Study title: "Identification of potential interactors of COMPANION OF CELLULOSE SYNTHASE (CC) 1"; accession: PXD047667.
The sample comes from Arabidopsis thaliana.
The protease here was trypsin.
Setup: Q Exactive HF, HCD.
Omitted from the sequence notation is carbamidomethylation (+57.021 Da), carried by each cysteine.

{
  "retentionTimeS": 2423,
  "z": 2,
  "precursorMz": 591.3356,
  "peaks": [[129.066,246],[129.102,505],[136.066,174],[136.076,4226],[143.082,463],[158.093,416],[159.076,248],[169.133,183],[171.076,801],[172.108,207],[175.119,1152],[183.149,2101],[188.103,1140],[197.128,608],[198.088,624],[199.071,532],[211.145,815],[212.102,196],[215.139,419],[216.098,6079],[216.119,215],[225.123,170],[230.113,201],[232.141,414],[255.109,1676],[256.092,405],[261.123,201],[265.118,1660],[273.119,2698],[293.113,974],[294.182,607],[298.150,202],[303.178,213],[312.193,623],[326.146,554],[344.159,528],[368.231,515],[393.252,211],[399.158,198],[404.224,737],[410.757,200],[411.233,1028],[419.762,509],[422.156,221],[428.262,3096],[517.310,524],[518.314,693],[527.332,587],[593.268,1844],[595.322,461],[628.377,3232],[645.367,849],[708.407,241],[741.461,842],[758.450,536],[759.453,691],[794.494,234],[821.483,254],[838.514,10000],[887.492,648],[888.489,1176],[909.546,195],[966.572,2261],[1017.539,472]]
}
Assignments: y(1) +R at 175.119 | y(2) +G at 232.141 | y(4) +PV at 428.262 | y(5) +V at 527.332 | y(6) +T at 628.377 | y(7) +I at 741.461 | y(8) +P at 838.514 | y(8)²⁺ at 419.762 | y(9) +A at 909.546 | y(10) +G at 966.572 | b(2) +NT at 216.098 | b(3) +G at 273.119 | b(4) +A at 344.159 | y(1)-NH3 at 158.093 | y(4)-NH3 at 411.233 | y(8)-NH3 at 821.483 | y(8)-H2O²⁺ at 410.757 | b(2)-H2O at 198.088 | b(2)-NH3 at 199.071 | b(3)-H2O at 255.109 | b(3)-NH3 at 256.092 | b(4)-H2O at 326.146 | a(2) at 188.103 | GA internal at 129.066 | TG internal at 159.076 | VP-CO internal at 169.133 | PI-CO internal at 183.149 | VP internal at 197.128 | PI internal at 211.145 | TGA-H2O internal at 212.102 | IT internal at 215.139 | TGA internal at 230.113 | PIT-H2O internal at 294.182 | PIT internal at 312.193
Proposed peptides:
1. NTGAPITVPVGR (near certain)
Formula: C51H88N16O16
Calculated monoisotopic mass: 1180.6564 Da
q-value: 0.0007
Order not fixed by the main ion series: N1-T2, P9-V10